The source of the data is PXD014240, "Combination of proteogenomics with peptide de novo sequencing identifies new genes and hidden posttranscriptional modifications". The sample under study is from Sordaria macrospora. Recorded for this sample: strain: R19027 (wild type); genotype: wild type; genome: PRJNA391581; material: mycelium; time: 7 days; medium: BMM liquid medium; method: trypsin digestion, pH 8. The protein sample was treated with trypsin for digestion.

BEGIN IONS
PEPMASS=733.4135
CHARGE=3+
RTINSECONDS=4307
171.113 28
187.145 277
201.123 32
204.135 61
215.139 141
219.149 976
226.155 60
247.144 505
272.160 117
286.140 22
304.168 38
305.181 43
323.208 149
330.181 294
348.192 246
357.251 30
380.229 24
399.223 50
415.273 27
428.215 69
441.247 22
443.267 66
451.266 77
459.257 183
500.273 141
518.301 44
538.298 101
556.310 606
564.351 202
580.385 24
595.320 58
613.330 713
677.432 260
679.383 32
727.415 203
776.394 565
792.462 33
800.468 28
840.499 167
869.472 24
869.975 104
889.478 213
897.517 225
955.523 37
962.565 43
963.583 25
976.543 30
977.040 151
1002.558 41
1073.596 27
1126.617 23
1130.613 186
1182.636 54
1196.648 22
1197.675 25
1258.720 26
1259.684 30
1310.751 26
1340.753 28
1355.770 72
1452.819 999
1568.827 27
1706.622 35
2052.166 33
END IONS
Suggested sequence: FVTLGIDPPKGALLYGPPGTGK, 99%
PTMs: none | Molecular formula: C104H164N24O28 | Explained intensity: 81% | Bond coverage: 17 of 21 | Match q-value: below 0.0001 | Protein: 26S proteasome regulatory subunit 7 homolog (SMACR_00604, A0A8S8ZNW1) | Precursor neutral mass: 2197.219 Da
Ions assigned:
204.135,y2
305.181,y3
459.257,y5
556.310,y6
613.330,y7
776.394,y8
889.478,y9
1002.558,y10
1073.596,y11
1130.613,y12
1258.720,y13
1355.770,y14
1452.819,y15
869.472,y18 2+
976.543,y20 2+
247.144,b2
348.192,b3
518.301,b5
441.247,y5-H2O
538.298,y6-H2O
595.320,y7-H2O
330.181,b3-H2O
443.267,b4-H2O
219.149,a2
727.415,prec-H2O 3+
171.113,int. LG
187.145,int. TL-CO
201.123,int. VT
215.139,int. TL
226.155,int. PK
272.160,int. TLG
286.140,int. GID
323.208,int. PPK
380.229,int. PPKG
399.223,int. LGID
451.266,int. PPKGA
564.351,int. PPKGAL
580.385,int. PKGALL